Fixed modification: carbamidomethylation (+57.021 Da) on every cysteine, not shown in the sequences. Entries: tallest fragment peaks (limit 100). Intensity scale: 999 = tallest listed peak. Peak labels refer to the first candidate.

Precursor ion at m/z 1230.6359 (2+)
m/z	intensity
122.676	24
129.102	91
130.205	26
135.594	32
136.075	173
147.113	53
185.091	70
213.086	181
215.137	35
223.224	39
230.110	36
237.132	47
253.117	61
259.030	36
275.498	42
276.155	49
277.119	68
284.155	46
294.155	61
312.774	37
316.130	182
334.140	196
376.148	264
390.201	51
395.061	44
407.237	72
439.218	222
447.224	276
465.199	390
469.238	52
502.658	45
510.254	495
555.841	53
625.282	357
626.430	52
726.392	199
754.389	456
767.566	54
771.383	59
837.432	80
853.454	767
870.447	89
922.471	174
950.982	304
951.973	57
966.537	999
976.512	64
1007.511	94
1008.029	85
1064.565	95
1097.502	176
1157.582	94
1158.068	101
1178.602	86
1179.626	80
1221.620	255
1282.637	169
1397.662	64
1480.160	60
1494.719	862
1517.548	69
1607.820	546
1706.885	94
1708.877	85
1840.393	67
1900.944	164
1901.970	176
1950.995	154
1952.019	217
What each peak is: [(129.10, "y1-H2O"), (136.08, "immonium Y"), (147.11, "y1"), (185.09, "b2-H2O"), (213.09, "int PD"), (237.13, "int HV"), (276.16, "y2"), (294.16, "int GHV"), (316.13, "b3-H2O"), (334.14, "b3"), (407.24, "int IGHV"), (439.22, "y3"), (447.22, "b4"), (510.25, "y4"), (625.28, "y5"), (726.39, "a7"), (754.39, "b7"), (837.43, "y7"), (853.45, "b8"), (922.47, "y16^2+"), (950.98, "y17^2+"), (966.54, "b9"), (1007.51, "y18^2+"), (1157.58, "b21^2+"), (1178.60, "b11"), (1221.62, "p-H2O^2+"), (1282.64, "y11"), (1397.66, "y12"), (1494.72, "y13"), (1607.82, "y14"), (1706.89, "y15"), (1900.94, "y17"), (1951.00, "b18")]
ID: TTMIIGHVLPDKETSLVDAYEK
Estimated probability: 0.99
PTMs: none | Elemental formula: C109H178N26O36S | Monoisotopic mass: 2459.2618 Da | Protein's organism: Homo sapiens | Observed mass: 2459.257 Da | Order not fixed by the main ion series: T1-M3, K12-S15, L16-V17

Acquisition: The sample comes from Homo sapiens. Fragmentation | HCD.